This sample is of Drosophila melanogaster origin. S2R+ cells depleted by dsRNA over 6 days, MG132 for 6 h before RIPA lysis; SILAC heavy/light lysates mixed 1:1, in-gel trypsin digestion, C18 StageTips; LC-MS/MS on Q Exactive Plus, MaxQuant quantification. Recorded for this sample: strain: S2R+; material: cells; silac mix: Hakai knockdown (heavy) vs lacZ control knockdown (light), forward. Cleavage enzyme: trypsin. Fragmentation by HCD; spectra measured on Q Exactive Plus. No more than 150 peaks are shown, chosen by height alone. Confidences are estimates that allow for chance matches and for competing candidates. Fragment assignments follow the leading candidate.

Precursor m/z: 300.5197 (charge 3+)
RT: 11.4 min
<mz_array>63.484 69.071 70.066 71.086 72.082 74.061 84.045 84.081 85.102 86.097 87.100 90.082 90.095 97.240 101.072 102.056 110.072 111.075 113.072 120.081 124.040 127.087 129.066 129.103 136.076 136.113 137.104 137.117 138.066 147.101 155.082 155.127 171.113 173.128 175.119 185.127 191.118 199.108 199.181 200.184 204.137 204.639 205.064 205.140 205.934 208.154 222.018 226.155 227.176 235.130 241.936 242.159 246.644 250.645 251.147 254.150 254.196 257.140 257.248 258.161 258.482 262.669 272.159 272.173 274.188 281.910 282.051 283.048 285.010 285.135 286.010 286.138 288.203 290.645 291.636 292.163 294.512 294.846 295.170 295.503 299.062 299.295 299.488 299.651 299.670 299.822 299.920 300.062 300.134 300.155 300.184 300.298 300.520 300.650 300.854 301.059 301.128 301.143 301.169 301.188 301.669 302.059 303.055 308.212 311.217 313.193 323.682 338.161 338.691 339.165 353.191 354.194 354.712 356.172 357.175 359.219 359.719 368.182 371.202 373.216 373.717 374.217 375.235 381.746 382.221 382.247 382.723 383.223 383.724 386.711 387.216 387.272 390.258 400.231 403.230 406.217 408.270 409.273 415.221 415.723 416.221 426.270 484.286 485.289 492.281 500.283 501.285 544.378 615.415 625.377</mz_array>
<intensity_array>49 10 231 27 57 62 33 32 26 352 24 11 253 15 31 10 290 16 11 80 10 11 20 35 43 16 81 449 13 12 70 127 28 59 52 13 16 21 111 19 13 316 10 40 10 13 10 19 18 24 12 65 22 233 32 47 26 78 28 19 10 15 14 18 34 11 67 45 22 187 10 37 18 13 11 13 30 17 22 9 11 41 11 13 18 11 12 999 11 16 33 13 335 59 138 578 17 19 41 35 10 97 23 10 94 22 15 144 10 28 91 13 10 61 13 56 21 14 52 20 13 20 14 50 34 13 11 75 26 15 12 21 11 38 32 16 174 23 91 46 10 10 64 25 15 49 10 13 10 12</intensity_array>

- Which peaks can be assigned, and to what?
  70.066 is P immonium | 72.082 is V immonium | 110.072 is H immonium | 111.075 is H immonium iso1 | 120.081 is F immonium | 137.117 is y1-H2O | 155.127 is y1 | 204.639 is y4++ | 205.140 is y4++ iso1 | 246.644 is b4++ | 254.150 is internal-PGV | 254.196 is y2 | 257.140 is a2 | 285.135 is b2 | 286.138 is b2 iso1 | 294.512 is parent-H2O+++ | 294.846 is parent-H2O+++ iso1 | 295.170 is b5++ | 300.520 is parent+++ | 300.854 is parent+++ iso1 | 308.212 is y6++ | 311.217 is y3 | 323.682 is b6++ | 338.161 is b3-H2O | 339.165 is b3-H2O iso1 | 356.172 is b3 | 357.175 is b3 iso1 | 373.216 is b7++ | 373.717 is b7++ iso1 | 381.746 is y7++ | 382.247 is y7++ iso1 | 390.258 is y4-H2O | 408.270 is y4 | 409.273 is y4 iso1 | 492.281 is b4 | 544.378 is y5 | 615.415 is y6

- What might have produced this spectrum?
  HFAK[Label:13C(6)15N(2)]PGVK[Label:13C(6)15N(2)]
Confidence: confident, 99%

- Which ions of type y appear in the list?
  y1, y2, y3, y4, y5, y6 and y7.

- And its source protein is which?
  Transcription activator GAGA (Trl, Q08605), residues 366 to 373 (shared; other genes: 1).

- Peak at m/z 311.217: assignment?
  m/z 311.217 = y3; the last 3 residues (GVK), charge 1+.